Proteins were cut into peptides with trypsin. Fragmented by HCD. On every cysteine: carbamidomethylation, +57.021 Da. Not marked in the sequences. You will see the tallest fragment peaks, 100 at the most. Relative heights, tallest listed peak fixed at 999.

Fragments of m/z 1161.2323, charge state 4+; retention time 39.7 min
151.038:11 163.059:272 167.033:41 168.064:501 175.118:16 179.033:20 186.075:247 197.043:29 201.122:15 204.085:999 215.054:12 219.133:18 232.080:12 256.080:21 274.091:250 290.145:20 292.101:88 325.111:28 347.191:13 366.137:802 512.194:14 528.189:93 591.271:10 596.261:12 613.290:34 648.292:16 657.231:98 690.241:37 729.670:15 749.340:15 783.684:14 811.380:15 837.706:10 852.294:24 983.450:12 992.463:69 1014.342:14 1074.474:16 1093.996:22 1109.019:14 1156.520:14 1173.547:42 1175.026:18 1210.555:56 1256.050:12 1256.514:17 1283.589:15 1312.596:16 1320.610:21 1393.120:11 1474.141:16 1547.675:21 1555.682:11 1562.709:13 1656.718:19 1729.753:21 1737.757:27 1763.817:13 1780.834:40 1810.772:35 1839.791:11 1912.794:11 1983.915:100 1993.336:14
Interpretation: SLGSGGSVSQLFSN[+2424.8671]FTGSVDDR - highly likely
Chemical formula: C186H297N33O103 | Theoretical neutral mass: 4640.9017 Da | Matched intensity: 73% | Bond coverage: 6 of 21 | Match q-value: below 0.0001 | Residues the ladder does not order: S1-L2, G3-F15, S18-D20
Assigned peaks: y1 +R at 175.118, y2 +D at 290.145, y5 +SVD at 591.271, y6 +G at 648.292, y7 +T at 749.340, b2 +SL at 201.122, y14-NH3 at 1555.682, HexNAc-2H2O oxonium at 168.064, HexNAc-H2O oxonium at 186.075, HexNAc oxonium at 204.085, NeuAc-H2O oxonium at 274.091, NeuAc oxonium at 292.101, HexHexNAc oxonium at 366.137, HexHexNAcFuc oxonium at 512.194, Hex2HexNAc oxonium at 528.189, HexHexNAcNeuAc oxonium at 657.231, Y0^2+ at 1109.019, Y1^2+ at 1210.555, Y1+Fuc^2+ at 1283.589, Y3^2+ at 1393.120, Y4^2+ at 1474.141